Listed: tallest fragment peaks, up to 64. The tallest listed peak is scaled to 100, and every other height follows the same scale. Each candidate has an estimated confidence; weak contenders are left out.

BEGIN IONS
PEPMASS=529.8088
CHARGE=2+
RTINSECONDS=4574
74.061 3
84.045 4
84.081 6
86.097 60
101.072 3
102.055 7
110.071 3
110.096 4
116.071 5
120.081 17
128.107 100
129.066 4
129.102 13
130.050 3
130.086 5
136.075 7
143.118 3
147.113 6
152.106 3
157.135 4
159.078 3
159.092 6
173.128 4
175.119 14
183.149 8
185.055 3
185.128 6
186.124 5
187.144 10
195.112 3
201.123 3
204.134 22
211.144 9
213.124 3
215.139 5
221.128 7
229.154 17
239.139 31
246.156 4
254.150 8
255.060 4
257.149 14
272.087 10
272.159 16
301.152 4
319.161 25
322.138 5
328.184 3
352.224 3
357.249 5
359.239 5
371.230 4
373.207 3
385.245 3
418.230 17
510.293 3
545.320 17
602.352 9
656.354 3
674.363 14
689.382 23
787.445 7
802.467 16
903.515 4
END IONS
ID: [Carbamidomethyl]-TLLEILDGK [probable, 85%]
PTMs: carbamidomethylation on the N-terminus
Formula: C47H83N11O16
Cleavages seen: 7 of 8
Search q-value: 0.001
Protein: Homer protein homolog 1 (HOMER1, Q86YM7)
Residues: 328-336
Precursor neutral mass: 1057.603 Da
Order not fixed by the main ion series: none
Matched peaks:
  86.097 imm L/I
  319.161 y3
  204.134 y2
  545.320 y5
  272.159 b2
  674.363 y6
  129.102 y1-H2O
  254.150 b2-H2O
  787.445 y7
  102.055 imm E
  84.081 imm K-NH3
  147.113 y1
  186.124 y2-H2O
  357.249 a3
  130.086 y1-NH3
  301.152 y3-H2O
  84.045 imm E-H2O
  385.245 b3
  159.078 b1
  74.061 imm T
  656.354 y6-H2O

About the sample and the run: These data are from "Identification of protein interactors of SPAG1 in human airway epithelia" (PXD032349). Organism: Homo sapiens. The protein sample was treated with trypsin for digestion. Data were collected with HCD fragmentation on Q Exactive HF.